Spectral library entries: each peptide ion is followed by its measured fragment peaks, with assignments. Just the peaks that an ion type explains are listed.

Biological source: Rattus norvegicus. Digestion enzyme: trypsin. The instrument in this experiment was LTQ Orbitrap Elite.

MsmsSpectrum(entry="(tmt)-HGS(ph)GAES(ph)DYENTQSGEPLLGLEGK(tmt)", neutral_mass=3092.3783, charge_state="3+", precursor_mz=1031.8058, m_z=[732.45, 1055.67, 433.30, 562.34, 845.53, 230.17, 211.14, 183.15, 675.43, 376.28, 493.27, 516.70, 367.23, 136.08, 1328.77, 1241.73, 528.34, 216.10, 1324.50, 958.61, 848.35, 719.78, 662.76, 110.07, 750.37, 719.31, 770.80, 1195.46, 770.30, 565.69, 230.11, 424.25, 198.09, 381.25, 227.10, 1438.55, 621.33, 324.23, 101.07, 550.29, 598.24, 544.33, 284.12, 1184.71], I=[1000, 765, 597, 488, 422, 333, 271, 257, 198, 195, 193, 189, 158, 132, 126, 119, 115, 112, 104, 103, 103, 100, 95, 87, 87, 86, 72, 70, 69, 68, 67, 66, 64, 61, 61, 61, 59, 57, 56, 55, 52, 48, 42, 42], ion=["y5", "y8", "y2", "y3", "y6", "tag ion", "int(PL)", "int(PL-CO)", "y4", "y1", "b3-H3PO4", "b8-H3PO4(2+)", "b1", "imm Y", "y11", "y10", "y8(2+)", "int(NT)", "b10-H3PO4", "y7", "b6", "b11-H3PO4(2+)", "b10-H3PO4(2+)", "imm H", "b6-H3PO4", "b5", "b12-H3PO4(2+)+i", "b9-H3PO4", "b12-H3PO4(2+)", "b8(2+)", "int(TQ)", "b2", "int(NT-H2O)", "int(PLLG)", "int(EP)", "b11-H3PO4", "b5-H3PO4", "int(PLL)", "imm Q", "b4-H3PO4", "b9-H3PO4(2+)", "y3-H2O", "int(GEP)", "y9"])
Match confidence: 0.98

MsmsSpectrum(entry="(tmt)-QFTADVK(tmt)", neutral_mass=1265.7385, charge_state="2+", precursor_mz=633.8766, m_z=[230.17, 475.34, 792.41, 358.23, 376.28, 505.30, 330.23, 909.53, 762.46, 590.37, 606.35, 661.41, 891.48, 625.37, 477.30, 677.38, 624.87], I=[1000, 394, 337, 324, 282, 160, 150, 143, 121, 105, 102, 84, 83, 78, 55, 48, 42], ion=["tag ion", "y2", "b5", "b1", "y1", "b2", "a1", "y6", "y5", "y3", "b3", "y4", "b6", "precursor-NH3(2+)", "a2", "b4", "precursor-H2O(2+)"])
Match confidence: 0.99